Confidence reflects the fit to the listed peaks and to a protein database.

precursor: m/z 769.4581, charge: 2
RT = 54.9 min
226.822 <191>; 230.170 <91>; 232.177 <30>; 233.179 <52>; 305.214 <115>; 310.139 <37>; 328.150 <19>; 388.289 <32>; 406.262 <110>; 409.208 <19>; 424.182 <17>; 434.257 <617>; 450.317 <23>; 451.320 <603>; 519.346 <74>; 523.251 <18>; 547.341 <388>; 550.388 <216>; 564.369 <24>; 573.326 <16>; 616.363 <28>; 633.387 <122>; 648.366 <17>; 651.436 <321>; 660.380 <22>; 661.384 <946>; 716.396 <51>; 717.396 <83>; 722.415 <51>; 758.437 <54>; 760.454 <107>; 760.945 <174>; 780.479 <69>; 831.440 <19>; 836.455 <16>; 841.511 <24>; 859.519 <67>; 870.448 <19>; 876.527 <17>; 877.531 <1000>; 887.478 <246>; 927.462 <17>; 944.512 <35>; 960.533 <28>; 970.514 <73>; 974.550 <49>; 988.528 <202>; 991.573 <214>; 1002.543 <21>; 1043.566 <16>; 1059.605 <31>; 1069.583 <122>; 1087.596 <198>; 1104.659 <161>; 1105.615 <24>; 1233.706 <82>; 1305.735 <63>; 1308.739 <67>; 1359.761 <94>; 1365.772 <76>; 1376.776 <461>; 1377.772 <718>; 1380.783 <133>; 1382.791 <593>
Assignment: [TMTpro]-ELNPETVK[TMTpro]
Estimated confidence: 99%
Modified residues: a TMTpro tag on the N-terminus and a TMTpro tag on K8; Formula: C56[13C]14H118N12[15N]4O21; Calculated mass: 1536.9009 Da; Protein's organism: Bdellovibrio bacteriovorus; Precursor neutral mass: 1536.902 Da; Residues whose order the peaks leave open: none
Annotated peaks:
ion	m/z
y5	877.531
b3	661.384
b1	434.257
y1	451.320
b2	547.341
y3	651.436
b5	887.478
y2	550.388
y6	991.573
b6	988.528
b7	1087.596
precursor-17^2	760.945
y7	1104.659
a3	633.387
b7-18	1069.583
cleaved tag	305.214
a1	406.262
precursor-18^2	760.454
a2	519.346
b6-18	970.514
y4	780.479
y5-18	859.519
b4	758.437
y6-17	974.550
int PET-18	310.139
a7	1059.605
a6	960.533
b5-17	870.448
int PET	328.150

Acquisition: Taxonomy: Bdellovibrio bacteriovorus HD100. Enzyme used for proteolysis: trypsin. The peptides were measured on Orbitrap Fusion Lumos.